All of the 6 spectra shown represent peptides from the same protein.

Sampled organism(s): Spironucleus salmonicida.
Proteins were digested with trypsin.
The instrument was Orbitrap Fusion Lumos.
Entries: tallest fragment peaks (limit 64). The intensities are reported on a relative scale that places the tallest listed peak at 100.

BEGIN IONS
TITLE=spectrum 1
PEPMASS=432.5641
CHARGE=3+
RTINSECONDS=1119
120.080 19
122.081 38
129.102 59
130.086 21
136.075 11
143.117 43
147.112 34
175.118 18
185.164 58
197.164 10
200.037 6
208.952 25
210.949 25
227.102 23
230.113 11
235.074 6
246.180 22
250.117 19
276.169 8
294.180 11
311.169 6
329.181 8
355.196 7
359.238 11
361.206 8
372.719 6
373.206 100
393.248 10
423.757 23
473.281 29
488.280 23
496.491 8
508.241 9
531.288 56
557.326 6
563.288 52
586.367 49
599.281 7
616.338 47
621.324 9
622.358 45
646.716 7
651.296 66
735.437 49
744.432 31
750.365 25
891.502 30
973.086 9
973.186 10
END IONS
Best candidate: AVSM[Oxidation]FKQEALR
Confidence: secure, 99%
Fragment annotation: 531.29 y9-CH4SO²⁺, 563.29 y9²⁺, 616.34 y5, 143.12 a2, 744.43 y6, 891.50 y7, 488.28 y4, 120.08 imm. F, 175.12 y1, 359.24 y3, 372.72 y6²⁺

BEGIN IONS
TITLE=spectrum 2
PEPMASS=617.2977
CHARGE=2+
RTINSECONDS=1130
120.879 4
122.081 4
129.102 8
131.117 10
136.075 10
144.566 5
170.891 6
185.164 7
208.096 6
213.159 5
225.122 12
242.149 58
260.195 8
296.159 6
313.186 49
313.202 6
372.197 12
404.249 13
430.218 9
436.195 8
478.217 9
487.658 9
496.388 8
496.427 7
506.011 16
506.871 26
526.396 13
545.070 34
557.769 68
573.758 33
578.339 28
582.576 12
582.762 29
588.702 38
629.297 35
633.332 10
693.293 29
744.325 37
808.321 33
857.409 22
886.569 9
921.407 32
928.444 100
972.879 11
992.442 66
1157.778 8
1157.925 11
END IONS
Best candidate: LQALDAADNM[Oxidation]R
Confidence: secure, 99%
Fragment annotation: 928.44 y9-CH4SO, 992.44 y9, 242.15 b2, 313.19 b3, 744.33 y7-CH4SO, 629.30 y6-CH4SO, 808.32 y7, 921.41 y8, 693.29 y6, 857.41 y8-CH4SO, 225.12 b2-NH3, 372.20 y3-CH4SO, 436.20 y3, 296.16 b3-NH3

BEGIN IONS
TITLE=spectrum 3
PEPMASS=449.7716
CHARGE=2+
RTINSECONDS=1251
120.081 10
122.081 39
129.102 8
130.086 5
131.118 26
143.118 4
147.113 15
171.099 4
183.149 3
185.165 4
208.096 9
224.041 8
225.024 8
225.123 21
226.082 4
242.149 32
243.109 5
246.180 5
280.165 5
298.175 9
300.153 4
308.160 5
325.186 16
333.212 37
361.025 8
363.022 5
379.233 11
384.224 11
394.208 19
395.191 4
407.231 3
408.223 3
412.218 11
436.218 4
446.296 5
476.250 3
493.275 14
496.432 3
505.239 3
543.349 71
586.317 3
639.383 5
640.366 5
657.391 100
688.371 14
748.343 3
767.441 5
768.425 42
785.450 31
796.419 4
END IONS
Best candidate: IQNPISVK
Confidence: secure, 99%
Fragment annotation: 657.39 y6, 543.35 y5, 768.43 y7-NH3, 333.21 y3, 242.15 b2, 785.45 y7, 225.12 b2-NH3, 325.19 internal NPI, 147.11 y1, 384.22 y7-H2O²⁺, 412.22 internal NPIS, 298.18 internal PIS, 129.10 y1-H2O, 243.11 internal QN, 280.17 internal PIS-H2O, 639.38 y6-H2O, 446.30 y4, 640.37 y6-NH3, 767.44 y7-H2O, 246.18 y2, 130.09 y1-NH3, 436.22 b4-NH3

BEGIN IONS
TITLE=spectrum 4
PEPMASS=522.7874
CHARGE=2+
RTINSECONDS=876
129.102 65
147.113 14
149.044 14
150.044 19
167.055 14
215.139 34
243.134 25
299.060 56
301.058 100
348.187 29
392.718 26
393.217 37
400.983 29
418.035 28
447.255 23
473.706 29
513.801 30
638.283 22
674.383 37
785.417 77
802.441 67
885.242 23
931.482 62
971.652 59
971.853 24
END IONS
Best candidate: IEQQVVSNK
Confidence: secure, 99%
Fragment annotation: 785.42 y7-NH3, 802.44 y7, 129.10 y1-H2O, 931.48 y8, 674.38 y6, 215.14 a2, 348.19 y3, 392.72 y7-H2O²⁺, 243.13 b2, 447.26 y4, 147.11 y1

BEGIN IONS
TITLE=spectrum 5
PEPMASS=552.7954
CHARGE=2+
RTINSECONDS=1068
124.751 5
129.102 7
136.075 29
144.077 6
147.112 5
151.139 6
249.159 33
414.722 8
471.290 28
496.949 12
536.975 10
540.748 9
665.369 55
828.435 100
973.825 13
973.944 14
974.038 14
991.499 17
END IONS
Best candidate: LYYGHAGPVK
Confidence: secure, 99%
Fragment annotation: 828.44 y8, 665.37 y7, 249.16 a2, 136.08 imm. Y, 471.29 y5, 991.50 y9, 414.72 y8²⁺, 129.10 y1-H2O, 147.11 y1

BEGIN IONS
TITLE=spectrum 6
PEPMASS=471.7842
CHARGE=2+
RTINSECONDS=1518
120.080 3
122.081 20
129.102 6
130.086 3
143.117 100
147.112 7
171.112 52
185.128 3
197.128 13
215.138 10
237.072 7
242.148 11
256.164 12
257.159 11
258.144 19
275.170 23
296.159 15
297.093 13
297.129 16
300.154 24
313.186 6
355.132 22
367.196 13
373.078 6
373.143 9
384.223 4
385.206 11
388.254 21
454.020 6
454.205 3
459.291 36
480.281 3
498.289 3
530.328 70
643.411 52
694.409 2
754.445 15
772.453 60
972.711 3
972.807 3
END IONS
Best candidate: GLEIAALQK
Confidence: secure, 99%
Fragment annotation: 143.12 a2, 530.33 y5, 772.45 y7, 171.11 b2, 643.41 y6, 459.29 y4, 300.15 b3, 275.17 y2, 388.25 y3, 258.14 y2-NH3, 754.45 y7-H2O, 256.16 internal IAA, 242.15 internal LQ, 257.16 y2-H2O, 385.21 internal EIAA, 147.11 y1, 129.10 y1-H2O, 313.19 internal ALQ, 384.22 internal AALQ, 185.13 internal IA, 130.09 y1-NH3

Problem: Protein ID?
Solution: WD40 domain-containing protein (SS50377_18519, V6LCP2).